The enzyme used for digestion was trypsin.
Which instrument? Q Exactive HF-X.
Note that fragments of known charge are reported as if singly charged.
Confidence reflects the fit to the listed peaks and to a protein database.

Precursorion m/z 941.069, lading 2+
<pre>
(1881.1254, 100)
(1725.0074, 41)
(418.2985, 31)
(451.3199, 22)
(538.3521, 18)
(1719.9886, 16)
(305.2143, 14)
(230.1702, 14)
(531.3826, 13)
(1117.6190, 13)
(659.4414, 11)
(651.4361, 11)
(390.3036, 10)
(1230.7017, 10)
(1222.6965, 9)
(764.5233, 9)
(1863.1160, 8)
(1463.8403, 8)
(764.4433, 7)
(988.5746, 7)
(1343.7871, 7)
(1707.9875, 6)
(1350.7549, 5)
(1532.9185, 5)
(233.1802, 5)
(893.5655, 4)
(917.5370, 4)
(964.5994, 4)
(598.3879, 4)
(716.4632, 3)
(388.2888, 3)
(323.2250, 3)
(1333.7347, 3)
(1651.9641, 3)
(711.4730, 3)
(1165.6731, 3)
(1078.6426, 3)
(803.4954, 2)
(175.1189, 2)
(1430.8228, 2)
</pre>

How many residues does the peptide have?
Residues: 12.

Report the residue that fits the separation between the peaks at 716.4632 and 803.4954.
Gap: 87.0322 | Match: serine (S) | Residue mass: 87.0320

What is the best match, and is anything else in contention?
  [TMTpro]-IIQGSNAELLSK[TMTpro], very high

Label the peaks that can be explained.
451.32 y1
538.35 y2
651.44 y3
764.52 y4
893.57 y5
964.60 y6
1078.64 y7
1165.67 y8
1222.70 y9
1350.75 y10
1463.84 y11
418.30 b1
531.38 b2
659.44 b3
716.46 b4
803.50 b5
917.54 b6
988.57 b7
1117.62 b8
1230.70 b9
1343.79 b10
1430.82 b11
1333.73 y10-NH3
390.30 a1
1881.13 p
305.21 whole tag

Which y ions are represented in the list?
y1, y2, y3, y4, y5, y6, y7, y8, y9, y10 and y11.

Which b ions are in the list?
b1, b2, b3, b4, b5, b6, b7, b8, b9, b10 and b11.

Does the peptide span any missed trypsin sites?
No missed cleavages.